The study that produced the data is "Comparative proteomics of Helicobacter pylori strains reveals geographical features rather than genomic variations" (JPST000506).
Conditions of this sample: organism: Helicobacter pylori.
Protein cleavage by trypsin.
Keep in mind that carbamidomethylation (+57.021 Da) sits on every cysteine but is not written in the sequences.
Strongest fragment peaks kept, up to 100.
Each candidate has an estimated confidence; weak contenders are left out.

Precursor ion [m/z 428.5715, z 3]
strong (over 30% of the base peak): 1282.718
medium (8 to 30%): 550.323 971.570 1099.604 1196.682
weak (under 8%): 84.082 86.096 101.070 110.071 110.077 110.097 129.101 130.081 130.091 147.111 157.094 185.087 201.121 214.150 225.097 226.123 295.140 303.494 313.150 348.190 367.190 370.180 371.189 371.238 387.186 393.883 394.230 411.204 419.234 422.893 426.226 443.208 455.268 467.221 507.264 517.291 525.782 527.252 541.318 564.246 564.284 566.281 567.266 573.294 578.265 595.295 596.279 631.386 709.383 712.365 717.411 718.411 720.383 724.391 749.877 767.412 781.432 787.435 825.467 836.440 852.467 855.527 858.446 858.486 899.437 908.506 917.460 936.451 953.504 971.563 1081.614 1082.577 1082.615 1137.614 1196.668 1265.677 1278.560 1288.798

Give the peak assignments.
ion	m/z
y1	147.111
y5	517.291
y7	787.435
y7(2+)	394.230
y8	858.486
y9	971.563
y10	1099.604
y10(2+)	550.323
y11	1196.668
b3	313.150
b4	426.226
b7	767.412
b11	1137.614
y1-18	129.101
y10-18	1081.614
y10-17	1082.577
y10-18(2+)	541.318
b3-18	295.140
a2	157.094
prec-17(3+)	422.893
internal PTAT	371.189
internal LANR	455.268
imm L/I	86.096
imm Q	101.070

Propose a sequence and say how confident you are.
SPQLANRPTATK (0.99)

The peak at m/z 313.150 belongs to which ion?
Identity of m/z 313.150: b3 - the first 3 residues (SPQ), charge 1+.

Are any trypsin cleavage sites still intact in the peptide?
Count: 0.

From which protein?
Hop family adhesin AlpB (alpB, A0AAE7DVB1, Helicobacter pylori), residues 463 to 474 (other genes whose proteins hold it: 9).